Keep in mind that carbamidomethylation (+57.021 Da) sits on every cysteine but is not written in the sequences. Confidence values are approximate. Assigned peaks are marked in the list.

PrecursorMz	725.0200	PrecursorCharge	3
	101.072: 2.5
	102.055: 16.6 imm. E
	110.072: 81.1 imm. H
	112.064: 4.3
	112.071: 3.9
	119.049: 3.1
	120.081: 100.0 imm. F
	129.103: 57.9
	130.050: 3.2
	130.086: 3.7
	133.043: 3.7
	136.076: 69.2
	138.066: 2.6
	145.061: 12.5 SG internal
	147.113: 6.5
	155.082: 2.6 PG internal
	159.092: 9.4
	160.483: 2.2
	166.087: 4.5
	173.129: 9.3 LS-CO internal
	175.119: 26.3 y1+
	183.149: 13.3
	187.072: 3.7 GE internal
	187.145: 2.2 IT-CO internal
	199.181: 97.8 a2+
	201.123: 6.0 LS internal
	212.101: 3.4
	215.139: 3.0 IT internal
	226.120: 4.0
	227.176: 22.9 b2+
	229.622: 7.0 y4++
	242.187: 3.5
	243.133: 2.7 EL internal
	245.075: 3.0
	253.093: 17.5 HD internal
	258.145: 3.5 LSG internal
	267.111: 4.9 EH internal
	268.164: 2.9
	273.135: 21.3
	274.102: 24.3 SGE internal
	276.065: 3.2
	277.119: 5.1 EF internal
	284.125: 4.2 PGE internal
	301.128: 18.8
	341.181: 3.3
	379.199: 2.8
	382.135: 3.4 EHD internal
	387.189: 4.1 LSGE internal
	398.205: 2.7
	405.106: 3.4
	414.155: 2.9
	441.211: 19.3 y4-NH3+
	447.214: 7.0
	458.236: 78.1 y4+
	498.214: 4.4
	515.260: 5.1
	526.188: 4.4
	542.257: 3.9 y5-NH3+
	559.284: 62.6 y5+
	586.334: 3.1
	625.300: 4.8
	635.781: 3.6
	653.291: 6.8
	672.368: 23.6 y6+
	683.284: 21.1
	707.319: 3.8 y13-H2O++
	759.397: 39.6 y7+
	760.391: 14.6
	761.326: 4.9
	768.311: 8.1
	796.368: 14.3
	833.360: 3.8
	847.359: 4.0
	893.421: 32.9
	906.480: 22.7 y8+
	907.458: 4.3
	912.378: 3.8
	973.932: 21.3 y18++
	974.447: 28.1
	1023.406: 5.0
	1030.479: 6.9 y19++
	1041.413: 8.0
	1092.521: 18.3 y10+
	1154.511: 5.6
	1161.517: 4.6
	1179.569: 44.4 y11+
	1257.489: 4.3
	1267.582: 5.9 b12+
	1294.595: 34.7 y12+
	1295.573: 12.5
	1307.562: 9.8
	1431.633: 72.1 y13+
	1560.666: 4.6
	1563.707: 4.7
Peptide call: ILSGELEHDSGEFSITPGER
Match confidence: high, 99%
Lower-ranked matches: none close
Elemental formula: C93H145N25O35; Precursor mass error: +2.2 ppm; Share of listed intensity explained: 65%; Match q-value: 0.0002; Order taken from the database: S3-E7, G11-E12, P17-E19

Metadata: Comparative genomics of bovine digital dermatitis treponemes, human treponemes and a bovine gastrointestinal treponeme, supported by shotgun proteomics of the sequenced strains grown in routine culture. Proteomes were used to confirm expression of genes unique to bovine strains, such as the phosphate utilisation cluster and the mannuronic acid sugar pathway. Experimental condition: organism: Treponema pedis; material: cell pellet. Digested with trypsin. Run on Q Exactive.